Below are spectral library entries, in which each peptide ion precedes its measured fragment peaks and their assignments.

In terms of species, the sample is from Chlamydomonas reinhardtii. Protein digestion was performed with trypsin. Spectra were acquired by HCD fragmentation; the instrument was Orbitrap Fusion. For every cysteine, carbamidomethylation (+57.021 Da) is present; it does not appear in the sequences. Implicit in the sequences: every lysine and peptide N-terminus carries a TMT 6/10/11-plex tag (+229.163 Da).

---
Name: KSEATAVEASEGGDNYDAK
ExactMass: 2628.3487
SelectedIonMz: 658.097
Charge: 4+
data:
- [102.06, 5, "imm. E"]
- [136.08, 19, "imm. Y"]
- [173.47, 3]
- [217.08, 4, "int. SE"]
- [230.08, 6, "int. DN"]
- [230.17, 8, "whole tag"]
- [250.12, 4]
- [344.12, 4, "int. GGDN"]
- [376.28, 32, "y1"]
- [402.26, 3, "b3²⁺"]
- [437.77, 3, "b4²⁺"]
- [446.31, 3]
- [447.31, 65, "y2"]
- [462.17, 3]
- [488.30, 12, "b5²⁺"]
- [509.82, 6]
- [514.82, 2, "b6-H2O²⁺"]
- [523.32, 4]
- [523.82, 50, "b6²⁺"]
- [544.33, 6, "y3-H2O"]
- [559.35, 4]
- [561.33, 4]
- [562.34, 85, "y3"]
- [572.85, 6]
- [573.35, 62, "b7²⁺"]
- [623.88, 6]
- [624.39, 3]
- [625.38, 3]
- [637.37, 8]
- [637.87, 100, "b8²⁺"]
- [664.39, 4, "b9-H2O²⁺"]
- [672.89, 6]
- [673.39, 68, "b9²⁺"]
- [690.01, 9]
- [698.90, 3]
- [702.91, 5]
- [707.40, 5]
- [707.90, 32, "b10-H2O²⁺"]
- [716.41, 3]
- [716.91, 31, "b10²⁺"]
- [725.41, 26, "y4"]
- [735.39, 3]
- [758.43, 2]
- [767.43, 4]
- [772.42, 16, "b11-H2O²⁺"]
- [781.43, 17, "b11²⁺"]
- [809.94, 11, "b12²⁺"]
- [822.42, 5, "y5-NH3"]
- [829.45, 3, "b13-H2O²⁺"]
- [838.45, 8, "b13²⁺"]
- [886.97, 6, "b14-H2O²⁺"]
- [887.46, 4, "b14-NH3²⁺"]
- [895.96, 26, "b14²⁺"]
- [937.46, 4, "y6-NH3"]
- [944.48, 6, "b15-NH3²⁺"]
- [952.99, 10, "b15²⁺"]
- [975.59, 3, "b5"]
- [994.47, 3, "y7-NH3"]
- [1011.51, 3, "y7"]
- [1046.63, 6, "b6"]
- [1051.49, 6, "y8-NH3"]
- [1068.52, 5, "y8"]
- [1145.70, 5, "b7"]
- [1274.74, 4, "b8"]
Match confidence: very high, 99%

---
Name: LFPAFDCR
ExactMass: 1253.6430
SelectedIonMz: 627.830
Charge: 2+
data:
- [102.28, 2]
- [112.09, 2, "imm. R-NH3"]
- [120.08, 4, "imm. F"]
- [121.94, 1]
- [133.04, 2, "imm. C(cam)"]
- [133.06, 1]
- [136.08, 2]
- [158.09, 2, "y1-NH3"]
- [169.10, 1, "int. PA"]
- [173.48, 3]
- [175.12, 8, "y1"]
- [188.16, 1]
- [203.06, 1]
- [230.17, 19, "whole tag"]
- [244.14, 2]
- [315.26, 11, "a1"]
- [316.17, 1, "int. FPA"]
- [318.12, 7, "y2-NH3"]
- [335.15, 100, "y2"]
- [343.25, 30, "b1"]
- [376.28, 2]
- [383.17, 1, "y6²⁺"]
- [431.19, 4, "int. PAFD"]
- [433.15, 3, "y3-NH3"]
- [450.18, 1, "y3"]
- [462.33, 6, "a2"]
- [489.32, 1]
- [490.24, 1]
- [490.32, 35, "b2"]
- [578.26, 3]
- [580.22, 1, "y4-NH3"]
- [582.33, 3]
- [587.37, 1, "b3"]
- [597.25, 1, "y4"]
- [618.82, 2, "precursor-H2O²⁺"]
- [630.42, 2, "a4"]
- [634.33, 1]
- [658.41, 13, "b4"]
- [668.28, 2, "y5"]
- [705.30, 1]
- [748.31, 4, "y6-NH3"]
- [765.34, 27, "y6"]
- [777.49, 3, "a5"]
- [805.48, 6, "b5"]
- [822.51, 1]
- [848.52, 2]
- [873.46, 4]
- [895.39, 2, "y7-NH3"]
- [912.40, 22, "y7"]
- [919.50, 3]
- [920.51, 65, "b6"]
- [1025.49, 6]
- [1036.53, 1]
- [1052.55, 1]
- [1079.50, 2]
- [1080.52, 4]
- [1082.51, 2]
- [1097.52, 36]
- [1100.53, 25]
Match confidence: very high, 99%